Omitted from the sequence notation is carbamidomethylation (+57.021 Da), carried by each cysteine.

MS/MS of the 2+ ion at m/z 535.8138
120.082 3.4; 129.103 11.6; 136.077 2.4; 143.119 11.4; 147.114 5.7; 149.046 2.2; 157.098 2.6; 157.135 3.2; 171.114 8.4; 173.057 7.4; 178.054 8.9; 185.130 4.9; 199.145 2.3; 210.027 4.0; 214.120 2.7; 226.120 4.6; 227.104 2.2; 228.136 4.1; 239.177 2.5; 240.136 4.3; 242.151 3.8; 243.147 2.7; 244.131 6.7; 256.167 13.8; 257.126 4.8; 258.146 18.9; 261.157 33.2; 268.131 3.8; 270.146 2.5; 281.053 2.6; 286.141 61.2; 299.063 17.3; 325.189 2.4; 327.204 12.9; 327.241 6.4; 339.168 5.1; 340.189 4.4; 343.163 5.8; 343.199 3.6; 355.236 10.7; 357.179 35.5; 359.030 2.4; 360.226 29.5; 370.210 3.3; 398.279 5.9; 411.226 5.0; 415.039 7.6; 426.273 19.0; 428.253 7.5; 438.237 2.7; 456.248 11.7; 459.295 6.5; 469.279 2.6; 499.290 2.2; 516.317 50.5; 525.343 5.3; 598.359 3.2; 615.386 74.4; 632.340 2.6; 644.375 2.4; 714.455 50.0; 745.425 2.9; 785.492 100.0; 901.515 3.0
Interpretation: DGIAVVGVVNK 99%
PTMs: none | Monoisotopic mass: 1069.6132 Da | Organism: Kuenenia stuttgartiensis | Order not fixed by the main ion series: D1-G2
Ions assigned: 785.492 [y8], 615.386 [y6], 286.141 [b3], 516.317 [y5], 714.455 [y7], 357.179 [b4], 261.157 [y2], 360.226 [y3], 258.146 [a3], 256.167 [VVG internal], 327.204 [AVVG internal], 456.248 [b5], 129.103 [y1-18], 143.119 [GI-28 internal], 355.236 [VVGV internal], 171.114 [GI internal], 428.253 [a5], 173.057 [b2], 244.131 [y2-17], 459.295 [y4], 147.114 [y1], 339.168 [b4-18], 185.130 [IA internal], 242.151 [GIA internal], 268.131 [b3-18], 343.199 [y3-17], 370.210 [GVVN internal], 157.135 [IA-28 internal], 598.359 [y6-17], 243.147 [y2-18], 214.120 [VN internal], 438.237 [b5-18], 157.098 [VG internal], 199.145 [VV internal], 499.290 [y5-17]

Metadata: The sample derives from Candidatus Kuenenia stuttgartensis. Protease: trypsin. Mass spectrometer: Orbitrap Fusion. Fragmentation method: HCD.